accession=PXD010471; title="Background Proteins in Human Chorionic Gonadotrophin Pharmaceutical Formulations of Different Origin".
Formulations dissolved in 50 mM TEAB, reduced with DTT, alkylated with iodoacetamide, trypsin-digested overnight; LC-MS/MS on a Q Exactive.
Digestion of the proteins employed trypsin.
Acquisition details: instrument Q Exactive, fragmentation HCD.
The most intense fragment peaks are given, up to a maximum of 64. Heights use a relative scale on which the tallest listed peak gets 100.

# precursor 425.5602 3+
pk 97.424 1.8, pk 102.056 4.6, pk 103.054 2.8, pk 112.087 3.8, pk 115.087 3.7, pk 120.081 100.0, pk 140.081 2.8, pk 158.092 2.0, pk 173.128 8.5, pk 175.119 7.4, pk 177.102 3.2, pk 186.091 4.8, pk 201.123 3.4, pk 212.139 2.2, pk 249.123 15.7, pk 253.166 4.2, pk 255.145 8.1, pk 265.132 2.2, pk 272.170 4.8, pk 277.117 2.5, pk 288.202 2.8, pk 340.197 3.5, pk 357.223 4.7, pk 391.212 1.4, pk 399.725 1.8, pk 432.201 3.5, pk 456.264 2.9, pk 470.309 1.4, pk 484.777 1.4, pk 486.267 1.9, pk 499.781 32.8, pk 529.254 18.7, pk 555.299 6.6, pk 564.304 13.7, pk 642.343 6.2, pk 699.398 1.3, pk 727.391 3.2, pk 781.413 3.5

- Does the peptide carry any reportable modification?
  None to report.

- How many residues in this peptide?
  Residue count: 11.

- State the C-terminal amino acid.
  Arginine, i.e. R.

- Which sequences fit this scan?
  FESIRLPGCPR (near certain)

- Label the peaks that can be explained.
  102.056 (immonium E), 112.087 (immonium R-NH3), 120.081 (immonium F), 158.092 (y1-NH3), 173.128 (internal SI-CO), 175.119 (y1), 201.123 (internal SI), 249.123 (a2), 255.145 (y2-NH3), 265.132 (y5^2), 272.170 (y2), 277.117 (b2), 357.223 (internal SIR), 391.212 (y7-NH3^2), 399.725 (y7^2), 432.201 (y4), 456.264 (y8^2), 470.309 (internal SIRL), 486.267 (internal ESIR), 499.781 (y9^2), 529.254 (y5), 555.299 (y10-H2O^2), 564.304 (y10^2), 642.343 (y6), 781.413 (y7-NH3)

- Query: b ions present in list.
  b2.